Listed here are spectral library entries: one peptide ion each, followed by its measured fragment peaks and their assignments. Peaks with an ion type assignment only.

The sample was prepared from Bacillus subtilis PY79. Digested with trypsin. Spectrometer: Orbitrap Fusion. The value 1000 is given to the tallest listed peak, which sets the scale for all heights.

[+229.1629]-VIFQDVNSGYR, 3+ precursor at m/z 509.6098
120.081 (466) = imm. F
136.076 (160) = imm. Y
175.119 (134) = y1
230.170 (504) = tag ion
259.105 (85) = internal NSG
301.244 (152) = a1
329.239 (516) = b1
395.204 (83) = y3
414.329 (85) = a2
442.324 (1000) = b2
482.237 (209) = y4
579.254 (174) = y5-NH3
589.393 (442) = b3
596.280 (626) = y5
695.349 (184) = y6
717.452 (102) = b4
810.376 (237) = y7
815.452 (135) = b5-NH3
832.479 (687) = b5
Confidence: near certain, 99%

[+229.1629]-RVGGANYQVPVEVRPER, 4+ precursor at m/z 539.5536
136.076 (121) = imm. Y
175.119 (91) = y1
230.170 (49) = tag ion
401.215 (82) = y3
582.357 (80) = b4-NH3
653.394 (48) = b5-NH3
656.385 (354) = y5
756.468 (61) = a6
767.438 (62) = b6-NH3
768.403 (77) = y6-NH3
784.464 (272) = b6
867.470 (45) = y7-NH3
919.534 (235) = a7
947.523 (212) = b7
964.525 (133) = y8-NH3
981.549 (466) = y8
1047.592 (224) = a8
1075.587 (552) = b8
1080.615 (140) = y9
1146.660 (99) = a9
1174.654 (183) = b9
1191.654 (80) = y10-NH3
1208.678 (73) = y10
1371.743 (62) = y11
1499.812 (46) = b12
2155.197 (1000) = precursor
Confidence: near certain, 99%